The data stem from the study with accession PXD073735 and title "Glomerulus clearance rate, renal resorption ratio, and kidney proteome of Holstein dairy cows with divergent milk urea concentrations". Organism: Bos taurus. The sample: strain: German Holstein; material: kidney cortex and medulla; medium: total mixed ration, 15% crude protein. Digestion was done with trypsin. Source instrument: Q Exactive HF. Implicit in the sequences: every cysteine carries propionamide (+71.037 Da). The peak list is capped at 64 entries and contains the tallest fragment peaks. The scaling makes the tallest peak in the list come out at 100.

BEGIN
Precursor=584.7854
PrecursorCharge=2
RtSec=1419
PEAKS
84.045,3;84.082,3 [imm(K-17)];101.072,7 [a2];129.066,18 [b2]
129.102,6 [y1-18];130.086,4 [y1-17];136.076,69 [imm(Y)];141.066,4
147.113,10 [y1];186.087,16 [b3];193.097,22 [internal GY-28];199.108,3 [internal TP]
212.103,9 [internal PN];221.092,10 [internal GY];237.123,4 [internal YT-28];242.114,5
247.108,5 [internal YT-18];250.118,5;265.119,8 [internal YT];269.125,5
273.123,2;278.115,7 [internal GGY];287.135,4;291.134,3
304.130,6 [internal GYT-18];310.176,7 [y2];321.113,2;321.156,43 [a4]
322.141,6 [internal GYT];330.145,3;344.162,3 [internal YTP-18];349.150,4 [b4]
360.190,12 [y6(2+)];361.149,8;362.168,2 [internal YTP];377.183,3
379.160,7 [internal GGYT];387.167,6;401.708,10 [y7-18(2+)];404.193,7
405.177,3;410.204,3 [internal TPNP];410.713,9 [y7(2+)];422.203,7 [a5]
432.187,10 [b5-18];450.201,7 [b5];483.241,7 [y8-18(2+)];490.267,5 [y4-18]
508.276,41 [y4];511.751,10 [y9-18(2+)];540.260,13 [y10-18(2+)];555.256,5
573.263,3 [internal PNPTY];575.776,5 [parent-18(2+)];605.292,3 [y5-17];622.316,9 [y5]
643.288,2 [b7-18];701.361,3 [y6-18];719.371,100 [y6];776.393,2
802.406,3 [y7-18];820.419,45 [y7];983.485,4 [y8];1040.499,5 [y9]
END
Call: AGGYTPNPTYK, 0.99
Mods: none
Chemical formula: C53H77N13O17
Precursor mass error: +0.2 ppm
Share of listed intensity explained: 89%
Cleavages seen: 8 of 10
Protein match: Mitochondrial peptide methionine sulfoxide reductase (MSRA, P54149)
Measured neutral mass: 1167.556 Da
Peptide ends: one end was not made by the enzyme
Order not fixed by the main ion series: A1-G2, P8-T9